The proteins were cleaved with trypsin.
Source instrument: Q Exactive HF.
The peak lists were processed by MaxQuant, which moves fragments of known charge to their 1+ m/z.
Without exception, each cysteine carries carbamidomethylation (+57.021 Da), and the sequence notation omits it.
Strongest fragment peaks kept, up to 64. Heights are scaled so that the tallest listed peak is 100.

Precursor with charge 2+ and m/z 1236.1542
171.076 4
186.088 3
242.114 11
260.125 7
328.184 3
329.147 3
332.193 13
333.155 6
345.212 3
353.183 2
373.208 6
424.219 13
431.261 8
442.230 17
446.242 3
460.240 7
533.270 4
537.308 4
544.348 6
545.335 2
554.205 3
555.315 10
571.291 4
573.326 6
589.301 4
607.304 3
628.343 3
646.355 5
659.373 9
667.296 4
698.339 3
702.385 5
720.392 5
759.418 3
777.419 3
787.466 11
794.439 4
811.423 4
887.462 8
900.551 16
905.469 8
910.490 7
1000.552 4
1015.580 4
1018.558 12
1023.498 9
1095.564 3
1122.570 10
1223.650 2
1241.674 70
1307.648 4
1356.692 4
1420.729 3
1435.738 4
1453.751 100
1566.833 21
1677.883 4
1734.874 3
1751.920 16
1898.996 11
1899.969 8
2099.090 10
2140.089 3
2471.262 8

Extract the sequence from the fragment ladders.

Precursor neutral mass is 2470.294 Da (m/z 1236.1542, charge state 2+).

Starting from water plus a proton (19.018), the y series reads from the C-terminus:
y? 332.193: +313.175 = a gap, left open
y? 431.261: +99.068 = V
y? 544.348: +113.087 = L/I
y? 659.373: +115.025 = D
y? 787.466: +128.093 = K
y? 900.551: +113.085 = L/I
y? 1015.580: +115.029 = D
y? 1241.674: +226.094 = possibly E + P (order not shown)
y? 1356.692: +115.018 = D
y? 1453.751: +97.059 = P
y? 1566.833: +113.082 = L/I
y? 1751.920: +185.087 = possibly A + N, or G + Q (order not shown)
y? 1898.996: +147.076 = F
Spacing between the final y ion and MH+: 572.31 = a gap, left open

b ions, from the N-terminus, starting at a proton (1.007):
b? 260.125: +259.118 = possibly C(+57.02) + V, or K + M, or M + Q (order not shown)
b? 373.208: +113.083 = L/I
b? 460.240: +87.032 = S
b? 573.326: +113.086 = L/I
b? 720.392: +147.066 = F
b? 777.419: +57.027 = G
b? 905.469: +128.050 = Q
b? 1018.558: +113.089 = L/I

Partial sequence: <gap 259.118>LSLFGQLPD<gap 226.094>DLKDLV<gap 313.175>. Mass does not tell L from I, so L stands for either.

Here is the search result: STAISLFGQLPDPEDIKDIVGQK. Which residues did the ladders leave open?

STA accounts for the 259.118 gap (calc. 259.117).
PE accounts for the 226.094 gap (calc. 226.095).
GQK accounts for the 313.175 gap (calc. 313.175).
Peptide mass: 2470.296 Da (calculated).

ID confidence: confident
Labelled peaks:
mz,ion
332.193,y3
431.261,y4
544.348,y5
659.373,y6
787.466,y7
900.551,y8
1015.580,y9
1241.674,y11
1356.692,y12
1453.751,y13
1566.833,y14
1751.920,y16
1898.996,y17
2099.090,y19
260.125,b3
373.208,b4
460.240,b5
573.326,b6
720.392,b7
777.419,b8
905.469,b9
1018.558,b10
1435.738,y13-H2O
1677.883,y15-NH3
1734.874,y16-NH3
171.076,b2-H2O
242.114,b3-H2O
442.230,b5-H2O
555.315,b6-H2O
702.385,b7-H2O
887.462,b9-H2O
1000.552,b10-H2O
345.212,a4
186.088,internal GQ
328.184,internal DIV
333.155,internal FGQ
446.242,internal LFGQ
554.205,internal PDPED
667.296,internal PDPEDI
698.339,internal PEDIKD